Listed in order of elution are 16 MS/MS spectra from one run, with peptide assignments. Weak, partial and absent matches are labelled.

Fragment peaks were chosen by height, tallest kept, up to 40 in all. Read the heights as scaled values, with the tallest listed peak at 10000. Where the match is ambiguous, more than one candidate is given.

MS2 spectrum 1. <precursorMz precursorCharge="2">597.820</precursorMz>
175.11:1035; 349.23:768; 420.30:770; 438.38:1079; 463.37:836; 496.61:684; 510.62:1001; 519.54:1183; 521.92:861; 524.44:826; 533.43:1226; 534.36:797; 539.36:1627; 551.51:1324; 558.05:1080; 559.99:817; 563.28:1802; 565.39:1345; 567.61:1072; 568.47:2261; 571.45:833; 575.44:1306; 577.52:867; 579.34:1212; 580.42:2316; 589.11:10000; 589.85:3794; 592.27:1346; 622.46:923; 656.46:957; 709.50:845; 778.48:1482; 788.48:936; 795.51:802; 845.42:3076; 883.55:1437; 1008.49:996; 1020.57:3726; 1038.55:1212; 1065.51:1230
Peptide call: REQIEAGVHR [unlikely, 30%]
Ions assigned: 589.11 p-H2O(2+), 1020.57 b9, 539.36 y5, 883.55 b8, 1038.55 y9, 175.11 y1, 656.46 b5

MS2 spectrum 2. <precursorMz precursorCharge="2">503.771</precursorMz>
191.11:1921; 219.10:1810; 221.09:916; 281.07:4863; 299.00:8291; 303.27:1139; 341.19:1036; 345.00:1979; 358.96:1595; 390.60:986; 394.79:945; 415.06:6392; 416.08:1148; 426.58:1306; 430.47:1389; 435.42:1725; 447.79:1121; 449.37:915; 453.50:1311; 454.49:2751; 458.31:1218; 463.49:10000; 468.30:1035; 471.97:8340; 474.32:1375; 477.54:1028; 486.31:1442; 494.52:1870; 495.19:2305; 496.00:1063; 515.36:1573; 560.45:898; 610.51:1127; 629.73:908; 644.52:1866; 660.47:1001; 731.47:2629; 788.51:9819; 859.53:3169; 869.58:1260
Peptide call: M[Oxidation]AGSELVRK [confident, 99%]
Ions assigned: 788.51 y7, 859.53 y8, 731.47 y6, 191.11 a2, 644.52 y5, 219.10 b2, 515.36 y4, 430.47 y8(2+), 303.27 y2, 394.79 y7(2+)

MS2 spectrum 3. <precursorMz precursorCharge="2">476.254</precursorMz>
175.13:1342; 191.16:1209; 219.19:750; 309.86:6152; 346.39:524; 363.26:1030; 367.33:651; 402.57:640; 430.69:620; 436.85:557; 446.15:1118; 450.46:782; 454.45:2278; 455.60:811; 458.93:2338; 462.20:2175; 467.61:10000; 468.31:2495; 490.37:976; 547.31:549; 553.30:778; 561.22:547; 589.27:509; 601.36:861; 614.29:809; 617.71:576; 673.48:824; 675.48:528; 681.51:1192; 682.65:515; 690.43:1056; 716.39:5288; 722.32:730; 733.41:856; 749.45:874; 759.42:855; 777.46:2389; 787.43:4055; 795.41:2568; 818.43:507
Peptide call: FADRVTSR [confident, 98%]
Ions assigned: 467.61 p-H2O(2+), 309.86 y5(2+), 716.39 y6-NH3, 787.43 y7-NH3, 777.46 b7, 462.20 y4 or a4, 175.13 y1, 191.16 a2, 690.43 b6, 363.26 y3, 490.37 b4, 749.45 a7, 601.36 y5-NH3, 733.41 y6, 759.42 b7-H2O, 673.48 b6-NH3, 219.19 b2, 367.33 y6(2+), 589.27 b5

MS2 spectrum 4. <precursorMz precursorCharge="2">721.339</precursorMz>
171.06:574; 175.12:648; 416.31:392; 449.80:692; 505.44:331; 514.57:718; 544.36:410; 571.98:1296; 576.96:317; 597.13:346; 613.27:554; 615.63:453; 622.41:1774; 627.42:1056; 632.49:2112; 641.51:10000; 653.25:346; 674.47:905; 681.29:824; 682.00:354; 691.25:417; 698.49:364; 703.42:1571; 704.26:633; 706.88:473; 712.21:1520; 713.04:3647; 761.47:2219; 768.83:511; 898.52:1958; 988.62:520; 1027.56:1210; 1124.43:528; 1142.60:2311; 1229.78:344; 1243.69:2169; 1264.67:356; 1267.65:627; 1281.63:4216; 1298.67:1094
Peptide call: none found

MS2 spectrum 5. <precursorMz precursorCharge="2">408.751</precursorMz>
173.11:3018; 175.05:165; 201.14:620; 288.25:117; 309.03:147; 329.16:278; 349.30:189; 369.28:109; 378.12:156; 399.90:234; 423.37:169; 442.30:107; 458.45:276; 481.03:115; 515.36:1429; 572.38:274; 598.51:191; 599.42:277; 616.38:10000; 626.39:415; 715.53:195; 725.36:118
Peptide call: AELKLSR [possible, 50%]; else SIGSIALR [unlikely, 5%]
The evidence is split between these peptides.
Ions assigned for the leading candidate: 616.38 y5, 173.11 a2, 201.14 b2, 599.42 y5-NH3, 399.90 p-H2O(2+), 442.30 b4

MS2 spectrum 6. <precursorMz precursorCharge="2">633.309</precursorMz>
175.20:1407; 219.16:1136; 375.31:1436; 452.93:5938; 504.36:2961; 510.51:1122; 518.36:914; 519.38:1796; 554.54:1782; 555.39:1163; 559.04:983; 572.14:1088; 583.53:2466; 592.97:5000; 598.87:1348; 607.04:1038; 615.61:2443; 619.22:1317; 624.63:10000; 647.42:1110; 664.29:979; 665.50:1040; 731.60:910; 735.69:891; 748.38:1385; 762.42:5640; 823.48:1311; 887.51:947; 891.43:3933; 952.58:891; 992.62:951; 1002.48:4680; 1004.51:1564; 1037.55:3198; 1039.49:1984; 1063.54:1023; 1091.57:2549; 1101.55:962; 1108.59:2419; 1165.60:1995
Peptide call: FVDREDELSR [confident, 99%]
Ions assigned: 624.63 p-H2O(2+), 452.93 y7(2+), 762.42 b6, 1002.48 y8-NH3, 891.43 b7, 504.36 y4, 1091.57 b9, 1004.51 b8, 375.31 y3, 175.20 y1, 748.38 y6, 219.16 a2, 510.51 y8(2+), 647.42 b5, 1063.54 a9, 1101.55 y9-NH3, 887.51 y7-NH3, 518.36 b4

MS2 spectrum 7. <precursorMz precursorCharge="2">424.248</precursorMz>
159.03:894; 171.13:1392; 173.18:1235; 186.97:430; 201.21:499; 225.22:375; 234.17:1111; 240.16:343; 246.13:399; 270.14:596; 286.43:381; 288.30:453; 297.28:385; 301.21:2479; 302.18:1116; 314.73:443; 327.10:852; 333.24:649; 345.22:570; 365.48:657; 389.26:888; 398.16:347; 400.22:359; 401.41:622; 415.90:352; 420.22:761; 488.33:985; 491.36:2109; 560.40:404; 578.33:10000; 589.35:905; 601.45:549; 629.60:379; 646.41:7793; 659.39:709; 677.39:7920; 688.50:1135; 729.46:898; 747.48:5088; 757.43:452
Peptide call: GLVSASVSK [probable, 95%]
Ions assigned: 578.33 y6, 677.39 y7, 491.36 y5, 171.13 b2, 234.17 y2, 420.22 y4, 659.39 y7-H2O, 333.24 y3, 270.14 b3, 560.40 y6-H2O, 246.13 y5(2+), 400.22 a5

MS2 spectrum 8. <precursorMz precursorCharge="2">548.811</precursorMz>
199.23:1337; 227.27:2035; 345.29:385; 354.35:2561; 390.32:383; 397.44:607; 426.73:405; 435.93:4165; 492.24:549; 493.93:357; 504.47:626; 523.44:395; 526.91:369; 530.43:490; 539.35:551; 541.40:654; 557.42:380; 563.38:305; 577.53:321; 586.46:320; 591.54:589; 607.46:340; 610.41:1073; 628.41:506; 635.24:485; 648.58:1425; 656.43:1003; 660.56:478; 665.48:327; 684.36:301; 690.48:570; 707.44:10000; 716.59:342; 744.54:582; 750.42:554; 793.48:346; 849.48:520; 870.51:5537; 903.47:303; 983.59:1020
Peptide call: ILYPSGYKR [probable, 90%]
Ions assigned: 707.44 y6, 870.51 y7, 435.93 y7(2+), 354.35 y6(2+), 227.27 b2, 199.23 a2, 610.41 y5, 983.59 y8, 690.48 y6-NH3, 523.44 y4, 390.32 b3

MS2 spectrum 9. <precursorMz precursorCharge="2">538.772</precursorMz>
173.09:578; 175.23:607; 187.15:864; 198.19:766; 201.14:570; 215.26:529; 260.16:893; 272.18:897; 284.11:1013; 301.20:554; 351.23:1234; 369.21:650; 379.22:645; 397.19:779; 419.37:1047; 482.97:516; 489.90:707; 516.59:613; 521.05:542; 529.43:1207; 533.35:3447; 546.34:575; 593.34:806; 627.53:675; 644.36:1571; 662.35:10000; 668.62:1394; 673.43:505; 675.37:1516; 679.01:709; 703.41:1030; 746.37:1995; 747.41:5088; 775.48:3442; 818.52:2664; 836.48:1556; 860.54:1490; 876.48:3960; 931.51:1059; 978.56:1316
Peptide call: EATIENFPR [confident, 99%]
Ions assigned: 662.35 y5, 876.48 y7, 533.35 y4, 775.48 y6, 644.36 y5-H2O, 419.37 y3, 284.11 b3-H2O, 272.18 y2, 397.19 b4-H2O, 379.22 y6-H2O(2+), 175.23 y1, 173.09 a2, 201.14 b2

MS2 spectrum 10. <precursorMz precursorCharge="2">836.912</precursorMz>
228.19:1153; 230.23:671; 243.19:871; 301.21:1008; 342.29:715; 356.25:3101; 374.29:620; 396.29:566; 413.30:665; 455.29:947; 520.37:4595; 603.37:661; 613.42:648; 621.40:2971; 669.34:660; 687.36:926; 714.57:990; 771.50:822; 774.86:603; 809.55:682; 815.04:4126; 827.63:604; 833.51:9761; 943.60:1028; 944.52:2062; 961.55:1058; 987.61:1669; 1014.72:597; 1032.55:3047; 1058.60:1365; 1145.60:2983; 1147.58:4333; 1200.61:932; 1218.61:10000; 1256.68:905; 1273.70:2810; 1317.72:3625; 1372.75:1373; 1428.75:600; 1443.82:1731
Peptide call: unassigned

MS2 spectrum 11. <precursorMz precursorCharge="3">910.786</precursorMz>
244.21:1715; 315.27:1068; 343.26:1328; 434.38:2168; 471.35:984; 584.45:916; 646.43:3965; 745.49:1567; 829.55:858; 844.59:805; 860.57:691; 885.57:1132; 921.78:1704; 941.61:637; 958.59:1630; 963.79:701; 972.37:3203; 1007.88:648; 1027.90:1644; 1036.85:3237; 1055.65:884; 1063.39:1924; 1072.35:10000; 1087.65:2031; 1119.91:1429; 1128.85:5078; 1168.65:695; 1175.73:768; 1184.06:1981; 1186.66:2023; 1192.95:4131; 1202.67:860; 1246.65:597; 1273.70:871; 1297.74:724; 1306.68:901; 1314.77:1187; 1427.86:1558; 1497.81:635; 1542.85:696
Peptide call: unidentified

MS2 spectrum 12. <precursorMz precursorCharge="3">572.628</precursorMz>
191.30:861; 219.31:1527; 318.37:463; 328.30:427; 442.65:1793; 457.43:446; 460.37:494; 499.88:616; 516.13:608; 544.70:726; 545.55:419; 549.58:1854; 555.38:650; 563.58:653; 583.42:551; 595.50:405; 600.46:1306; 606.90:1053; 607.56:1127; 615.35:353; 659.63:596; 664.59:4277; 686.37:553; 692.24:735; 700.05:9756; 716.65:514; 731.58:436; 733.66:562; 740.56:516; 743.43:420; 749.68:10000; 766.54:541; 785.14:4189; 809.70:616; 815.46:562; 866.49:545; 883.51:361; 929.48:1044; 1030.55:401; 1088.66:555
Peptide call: FAVADDVDVAIPGRDR [confident, 99%]
Ions assigned: 749.68 y14(2+), 700.05 y13(2+), 664.59 y12(2+), 785.14 y15(2+), 549.58 y10(2+), 442.65 y8(2+), 219.31 b2, 600.46 y5, 607.56 b12(2+), 606.90 y11(2+), 191.30 a2, 866.49 y8-NH3, 766.54 y7-H2O, 318.37 b3, 883.51 y8

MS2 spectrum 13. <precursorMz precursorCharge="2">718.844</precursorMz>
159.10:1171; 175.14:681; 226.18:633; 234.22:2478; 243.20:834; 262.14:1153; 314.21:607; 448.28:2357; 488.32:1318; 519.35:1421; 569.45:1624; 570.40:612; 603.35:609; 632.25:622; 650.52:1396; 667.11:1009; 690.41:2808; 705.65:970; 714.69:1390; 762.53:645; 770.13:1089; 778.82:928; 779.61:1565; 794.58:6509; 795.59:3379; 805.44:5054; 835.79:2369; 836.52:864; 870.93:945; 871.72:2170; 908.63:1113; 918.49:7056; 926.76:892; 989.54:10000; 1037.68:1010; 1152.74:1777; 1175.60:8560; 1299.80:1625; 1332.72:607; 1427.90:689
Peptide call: no confident match

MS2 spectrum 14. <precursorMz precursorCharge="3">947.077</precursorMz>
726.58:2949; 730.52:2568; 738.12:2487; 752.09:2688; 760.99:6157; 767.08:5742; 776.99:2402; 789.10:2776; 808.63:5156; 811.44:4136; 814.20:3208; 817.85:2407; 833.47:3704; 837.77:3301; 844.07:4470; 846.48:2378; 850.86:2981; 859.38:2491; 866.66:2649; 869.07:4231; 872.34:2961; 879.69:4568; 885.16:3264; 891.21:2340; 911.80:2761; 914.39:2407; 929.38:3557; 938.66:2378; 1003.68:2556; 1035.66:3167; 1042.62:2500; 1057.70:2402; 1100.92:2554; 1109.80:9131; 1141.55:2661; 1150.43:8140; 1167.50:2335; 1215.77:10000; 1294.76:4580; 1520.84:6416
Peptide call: unidentified

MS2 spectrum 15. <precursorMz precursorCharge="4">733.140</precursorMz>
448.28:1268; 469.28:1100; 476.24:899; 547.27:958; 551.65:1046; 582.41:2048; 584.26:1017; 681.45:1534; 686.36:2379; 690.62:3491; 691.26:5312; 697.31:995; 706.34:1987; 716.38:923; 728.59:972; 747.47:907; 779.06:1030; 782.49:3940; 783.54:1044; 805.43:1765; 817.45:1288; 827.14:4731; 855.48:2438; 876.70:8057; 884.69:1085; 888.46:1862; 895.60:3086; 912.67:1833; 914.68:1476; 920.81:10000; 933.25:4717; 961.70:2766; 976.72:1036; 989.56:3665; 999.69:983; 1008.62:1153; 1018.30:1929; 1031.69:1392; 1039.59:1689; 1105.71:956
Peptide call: GIPVDTHEEYDRPALEVILTVLHAGGK [probable, 90%]
Ions assigned: 920.81 y25(3+), 782.49 y8, 895.60 y9, 961.70 b17(2+), 855.48 y23(3+), 582.41 y6, 1018.30 b18(2+), 888.46 y24(3+), 681.45 y7, 448.28 y9(2+), 1008.62 y10, 469.28 y5, 783.54 y8 isotope, 976.72 y18(2+), 1105.71 y20(2+)

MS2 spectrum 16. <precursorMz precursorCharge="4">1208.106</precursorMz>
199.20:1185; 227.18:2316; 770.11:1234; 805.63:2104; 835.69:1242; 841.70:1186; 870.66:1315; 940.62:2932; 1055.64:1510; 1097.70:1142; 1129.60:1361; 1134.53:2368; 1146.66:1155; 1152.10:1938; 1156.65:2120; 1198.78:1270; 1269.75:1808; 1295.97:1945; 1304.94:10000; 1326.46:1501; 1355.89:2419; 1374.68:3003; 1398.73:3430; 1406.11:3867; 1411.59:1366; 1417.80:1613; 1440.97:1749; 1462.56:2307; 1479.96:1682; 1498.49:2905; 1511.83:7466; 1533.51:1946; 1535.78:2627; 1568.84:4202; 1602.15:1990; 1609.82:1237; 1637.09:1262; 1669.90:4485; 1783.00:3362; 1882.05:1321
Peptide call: unknown

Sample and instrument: The sample: run type: fraction series; organism: Candidatus Nanohaloarchaeum antarcticus with Halorubrum lacusprofundi (enrichment co-culture); material: cells (whole cell protein extract); extract: SDS-PAGE gel slice, in-gel trypsin digest; fraction: gel slice 52-95 kDa. Protein digestion was performed with trypsin. MS/MS acquired on Orbitrap Fusion Lumos. MS2 resolution: low (0.5 m/z tolerance).